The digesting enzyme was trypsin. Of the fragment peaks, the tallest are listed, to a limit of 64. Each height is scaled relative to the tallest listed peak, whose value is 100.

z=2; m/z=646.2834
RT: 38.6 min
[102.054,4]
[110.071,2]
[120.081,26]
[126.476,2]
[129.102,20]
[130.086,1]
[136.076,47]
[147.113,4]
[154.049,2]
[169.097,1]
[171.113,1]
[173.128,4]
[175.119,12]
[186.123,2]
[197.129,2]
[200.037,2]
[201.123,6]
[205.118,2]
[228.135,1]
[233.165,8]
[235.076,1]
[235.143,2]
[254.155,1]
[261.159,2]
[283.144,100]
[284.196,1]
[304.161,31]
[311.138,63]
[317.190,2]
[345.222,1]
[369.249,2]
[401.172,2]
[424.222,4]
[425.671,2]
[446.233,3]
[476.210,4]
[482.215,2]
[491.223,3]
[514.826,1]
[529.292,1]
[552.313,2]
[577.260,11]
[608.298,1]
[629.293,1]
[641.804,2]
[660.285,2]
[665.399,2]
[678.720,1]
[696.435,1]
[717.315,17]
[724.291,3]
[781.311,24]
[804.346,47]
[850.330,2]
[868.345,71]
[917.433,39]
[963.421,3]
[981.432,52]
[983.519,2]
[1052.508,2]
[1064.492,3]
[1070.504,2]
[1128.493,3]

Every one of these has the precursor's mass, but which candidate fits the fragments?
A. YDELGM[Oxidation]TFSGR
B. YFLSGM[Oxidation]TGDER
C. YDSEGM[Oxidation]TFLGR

Answer: B
Totals of matched b and y ions: 2 for A, 12 for B and 3 for C.

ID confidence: 0.99
Ion assignments:
175.119 → y1
304.161 → y2
476.210 → y4
577.260 → y5
724.291 → y6
781.311 → y7
868.345 → y8
981.432 → y9
491.223 → y9^2
1128.493 → y10
311.138 → b2
424.222 → b3
401.172 → y3-H2O
717.315 → y7-CH4SO
804.346 → y8-CH4SO
850.330 → y8-H2O
425.671 → y8-H2O^2
917.433 → y9-CH4SO
963.421 → y9-H2O
482.215 → y9-H2O^2
1064.492 → y10-CH4SO
283.144 → a2
173.128 → LS-CO internal
201.123 → LS internal
233.165 → FL-CO internal
261.159 → FL internal
102.054 → immonium E
120.081 → immonium F
136.076 → immonium Y